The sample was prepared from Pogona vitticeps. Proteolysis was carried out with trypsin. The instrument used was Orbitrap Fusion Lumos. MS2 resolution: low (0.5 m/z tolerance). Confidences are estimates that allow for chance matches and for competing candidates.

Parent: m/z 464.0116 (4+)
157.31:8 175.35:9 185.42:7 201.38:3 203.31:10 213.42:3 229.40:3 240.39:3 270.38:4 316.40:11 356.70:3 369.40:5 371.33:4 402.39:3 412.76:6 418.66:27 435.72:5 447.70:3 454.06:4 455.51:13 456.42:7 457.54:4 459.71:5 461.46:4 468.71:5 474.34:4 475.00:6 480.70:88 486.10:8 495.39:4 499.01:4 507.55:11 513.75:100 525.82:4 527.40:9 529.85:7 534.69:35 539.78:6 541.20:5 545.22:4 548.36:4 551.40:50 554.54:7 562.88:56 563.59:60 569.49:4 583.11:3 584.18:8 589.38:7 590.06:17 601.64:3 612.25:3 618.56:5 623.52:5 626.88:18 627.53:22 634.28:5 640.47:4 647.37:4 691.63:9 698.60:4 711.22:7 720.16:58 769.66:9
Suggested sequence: SDLVGEKGPTQTPVRLR 99%
Modified residues: none
Cleavages seen: 10 of 16
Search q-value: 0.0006
Source protein: SURF1-like protein (SURF1, A0A6J0TUF1)
Protein's organism: Pogona vitticeps
Neutral mass: 1852.017 Da
What each peak is:
y14+++: 513.75
y13+++: 480.70
y13++: 720.16
y10++: 562.88
y15+++: 551.40
y9++: 534.69
y11+++: 418.66
y11++: 626.88
b3: 316.40
b2: 203.31
y12++: 691.63
y1: 175.35
y14++: 769.66
y1-H2O: 157.31
y8++: 486.10
y5: 640.47